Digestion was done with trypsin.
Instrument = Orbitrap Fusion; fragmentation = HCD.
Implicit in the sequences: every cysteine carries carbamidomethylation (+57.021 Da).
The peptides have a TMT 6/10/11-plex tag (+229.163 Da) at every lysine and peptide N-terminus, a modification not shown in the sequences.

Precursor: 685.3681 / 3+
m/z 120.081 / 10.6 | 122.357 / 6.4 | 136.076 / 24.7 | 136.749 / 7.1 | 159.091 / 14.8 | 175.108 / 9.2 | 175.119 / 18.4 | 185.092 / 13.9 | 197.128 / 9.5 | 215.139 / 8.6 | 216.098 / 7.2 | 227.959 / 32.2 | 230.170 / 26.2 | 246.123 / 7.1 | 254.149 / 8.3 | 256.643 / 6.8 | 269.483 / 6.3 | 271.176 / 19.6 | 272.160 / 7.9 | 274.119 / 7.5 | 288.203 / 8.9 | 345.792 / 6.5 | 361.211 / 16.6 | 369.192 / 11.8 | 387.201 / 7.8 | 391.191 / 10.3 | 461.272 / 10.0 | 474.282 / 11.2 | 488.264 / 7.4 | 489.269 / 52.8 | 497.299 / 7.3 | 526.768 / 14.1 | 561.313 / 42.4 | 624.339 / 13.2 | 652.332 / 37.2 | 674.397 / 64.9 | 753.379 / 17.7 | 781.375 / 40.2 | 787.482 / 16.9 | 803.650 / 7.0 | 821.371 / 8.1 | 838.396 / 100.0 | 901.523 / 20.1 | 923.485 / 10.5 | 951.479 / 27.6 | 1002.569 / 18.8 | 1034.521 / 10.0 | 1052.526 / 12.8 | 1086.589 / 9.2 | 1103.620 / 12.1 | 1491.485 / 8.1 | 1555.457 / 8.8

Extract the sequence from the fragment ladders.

The precursor is at m/z 685.3681, its charge is 3+, and its neutral mass is 2053.082 Da.

Reading the y ions from the C-terminus, with water plus a proton (19.018) as the start:
y1 175.119: +156.101 = R
y2 288.203: +113.084 = L/I
y3 474.282: +186.079 = W
y4 561.313: +87.031 = S
y5 674.397: +113.084 = L/I
y6 787.482: +113.085 = L/I
y7 901.523: +114.041 = N
y8 1002.569: +101.046 = T
y9 1103.620: +101.051 = T
The whole peptide (MH+) lies 950.47 above the last y ion, matching an open gap

b-ion series, N-terminus onward, starting at 1.007 (a proton):
b1 361.211: +360.204 = M with the terminal +229.16
b2 489.269: +128.058 = Q
b3 652.332: +163.063 = Y
b4 781.375: +129.043 = E
b5 838.396: +57.021 = G
b6 951.479: +113.083 = L/I
b7 1052.526: +101.047 = T

Result: MQYEGLTTNLLSWIR, 2053.087 Da (calculated). The steps do not tell L from I, so the letters chosen there are not shown by the ladders.

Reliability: very high, 99%
Peak assignments: y1 (175.119), y2 (288.203), y3 (474.282), y4 (561.313), y5 (674.397), y6 (787.482), y7 (901.523), y8 (1002.569), y9 (1103.620), b1 (361.211), b2 (489.269), b3 (652.332), b4 (781.375), b5 (838.396), b6 (951.479), b7 (1052.526), y2-NH3 (271.176), y9-NH3 (1086.589), b5-NH3 (821.371), b7-H2O (1034.521), a2 (461.272), a3 (624.339), a4 (753.379), a6 (923.485), int LT-H2O (197.128), int LT (215.139), int TN (216.098), int SW-CO (246.123), int GLT-H2O (254.149), int GLT (272.160), int SW (274.119), int LSW-H2O (369.192), int LSW (387.201), immonium Y (136.076), immonium W (159.091), tag ion (230.170)